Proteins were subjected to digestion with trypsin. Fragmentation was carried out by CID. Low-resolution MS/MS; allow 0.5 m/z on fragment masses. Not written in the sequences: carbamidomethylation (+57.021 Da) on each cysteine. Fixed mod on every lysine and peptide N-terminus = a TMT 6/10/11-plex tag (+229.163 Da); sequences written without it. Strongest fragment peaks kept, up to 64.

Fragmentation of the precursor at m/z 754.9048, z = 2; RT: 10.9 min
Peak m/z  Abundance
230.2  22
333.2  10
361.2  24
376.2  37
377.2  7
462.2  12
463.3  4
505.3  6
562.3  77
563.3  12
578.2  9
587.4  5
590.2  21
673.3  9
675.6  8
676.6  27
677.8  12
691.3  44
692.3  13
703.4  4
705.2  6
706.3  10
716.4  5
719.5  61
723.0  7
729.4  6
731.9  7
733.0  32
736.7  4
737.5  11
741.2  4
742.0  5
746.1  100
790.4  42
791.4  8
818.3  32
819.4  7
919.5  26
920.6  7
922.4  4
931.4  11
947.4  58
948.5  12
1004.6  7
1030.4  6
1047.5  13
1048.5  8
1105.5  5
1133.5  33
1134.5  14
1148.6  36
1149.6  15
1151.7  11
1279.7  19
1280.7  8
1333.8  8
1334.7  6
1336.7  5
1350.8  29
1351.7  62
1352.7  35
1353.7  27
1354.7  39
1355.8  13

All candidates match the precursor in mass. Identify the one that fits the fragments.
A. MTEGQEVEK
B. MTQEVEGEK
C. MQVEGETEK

B; MTQEVEGEK.

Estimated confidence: secure
Peaks accounted for:
- precursor-H2O++, 746.1
- y3+ or a3+, 562.3
- b6+, 947.4
- y4+, 691.3
- y5+, 790.4
- y1+, 376.2
- y8+, 1148.6
- b8+, 1133.5
- b5+, 818.3
- y6+, 919.5
- b1+, 361.2
- b3+, 590.2
- y8+ M+1, 1149.6
- b8+ M+1, 1134.5
- y7+, 1047.5
- y4+ M+1, 692.3
- b2+, 462.2
- b6+ M+1, 948.5
- a1+, 333.2
- y4-H2O+, 673.3
- y5+ M+1, 791.4
- y7+ M+1, 1048.5
- y1+ M+1, 377.2
- b7+, 1004.6
- y6+ M+1, 920.6
- b5+ M+1, 819.4
- y2+, 505.3
- y7-NH3+, 1030.4
- a8+, 1105.5
- b2+ M+1, 463.3